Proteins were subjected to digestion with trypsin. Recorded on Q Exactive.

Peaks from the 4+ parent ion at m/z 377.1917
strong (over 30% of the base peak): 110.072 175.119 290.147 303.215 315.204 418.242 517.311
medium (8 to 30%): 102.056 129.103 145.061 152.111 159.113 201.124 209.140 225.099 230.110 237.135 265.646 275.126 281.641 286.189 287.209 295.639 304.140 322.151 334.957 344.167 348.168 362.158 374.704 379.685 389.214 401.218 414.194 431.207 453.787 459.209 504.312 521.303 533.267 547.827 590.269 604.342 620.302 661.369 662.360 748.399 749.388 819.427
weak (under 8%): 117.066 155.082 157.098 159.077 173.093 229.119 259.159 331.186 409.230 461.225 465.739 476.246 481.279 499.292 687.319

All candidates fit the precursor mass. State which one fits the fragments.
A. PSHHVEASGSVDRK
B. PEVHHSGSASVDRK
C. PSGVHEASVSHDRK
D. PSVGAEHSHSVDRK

PSHHVEASGSVDRK, listed as A.

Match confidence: 99%
Fragment ions:
imm E	102.056
imm H	110.072
int(SG-CO)	117.066
y1-H2O	129.103
int(SG)	145.061
y2²⁺	152.111
a2	157.098
int(AS)	159.077
int(VE-CO)	201.124
int(HV-CO)	209.140
int(SH)	225.099
int(VE)	229.119
b4²⁺	230.110
int(HV)	237.135
y4²⁺	259.159
int(HH)	275.126
y2-NH3	286.189
y2	303.215
b3-H2O	304.140
b3	322.151
y6²⁺	331.186
b6²⁺	344.167
int(SHH)	362.158
y7²⁺	374.704
b7²⁺	379.685
y3-NH3	401.218
b8-H2O²⁺	414.194
y3	418.242
b4	459.209
int(SHHV)	461.225
y9-H2O²⁺	465.739
y4-H2O	499.292
y4	517.311
y5	604.342
y6	661.369
b6	687.319
y7	748.399
y8	819.427